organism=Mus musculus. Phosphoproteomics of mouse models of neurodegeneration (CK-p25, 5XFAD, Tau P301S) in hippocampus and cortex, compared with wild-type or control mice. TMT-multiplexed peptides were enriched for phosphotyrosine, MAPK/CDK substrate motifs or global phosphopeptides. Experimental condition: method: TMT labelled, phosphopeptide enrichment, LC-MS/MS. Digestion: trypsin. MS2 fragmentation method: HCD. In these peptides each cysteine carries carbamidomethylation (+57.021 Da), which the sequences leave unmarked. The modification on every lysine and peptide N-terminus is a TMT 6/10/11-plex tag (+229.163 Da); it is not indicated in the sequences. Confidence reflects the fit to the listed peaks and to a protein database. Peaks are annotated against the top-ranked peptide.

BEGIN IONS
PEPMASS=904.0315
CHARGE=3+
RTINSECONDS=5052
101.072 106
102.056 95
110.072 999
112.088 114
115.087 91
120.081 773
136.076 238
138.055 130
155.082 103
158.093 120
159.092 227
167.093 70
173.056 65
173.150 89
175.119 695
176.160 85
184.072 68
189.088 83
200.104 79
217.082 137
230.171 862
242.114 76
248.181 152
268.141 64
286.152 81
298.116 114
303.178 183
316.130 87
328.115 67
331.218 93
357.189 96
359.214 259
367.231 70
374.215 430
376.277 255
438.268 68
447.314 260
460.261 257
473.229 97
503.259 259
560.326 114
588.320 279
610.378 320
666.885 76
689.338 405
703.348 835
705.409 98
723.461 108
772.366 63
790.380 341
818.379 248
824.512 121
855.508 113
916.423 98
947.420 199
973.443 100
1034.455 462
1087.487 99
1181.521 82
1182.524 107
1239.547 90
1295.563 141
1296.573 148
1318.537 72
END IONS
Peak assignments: immonium Q (101.072), immonium E (102.056), immonium R-NH3 (112.088), immonium F (120.081), y1-NH3 (158.093), immonium W (159.092), internal-DG (173.056), y1 (175.119), internal-SE-CO (189.088), internal-AQ (200.104), internal-SE (217.082), cleaved tag (230.171), y2-NH3 (286.152), y2 (303.178), internal-EW (316.130), a1 (331.218), y3-NH3 (357.189), b1 (359.214), y3 (374.215), b2 (460.261), y4 (503.259), a3 (560.326), b3 (588.320), y5 (689.338), b4 (703.348), b5-H2O (772.366), b5 (790.380), y6 (818.379), b7-H3PO4 (916.423), y7 (947.420), b8-H3PO4 (973.443), y8 (1034.455), b9-H3PO4 (1087.487), y9 (1181.521), y9 M+1 (1182.524), y11 (1295.563), y11 M+1 (1296.573)
Shortlist:
1. ETQDSGS(ph)GNDDGGFSEEWEAQR (fairly high, 90%)
2. ETQDS(ph)GSGNDDGGFSEEWEAQR (very low, 5%)
Mods: phosphorylation on S7
Molecular formula: C104[13C]4H158N30[15N]O49P
Precursor error: +2.2 ppm
Matched intensity: 68%
Cleavages seen: 15 of 21
Protein match: Presenilin-1 (Psen1, P49769)
Taxon: Mus musculus
Neutral mass: 2709.073 Da
Residues the ladder does not order: G6-D11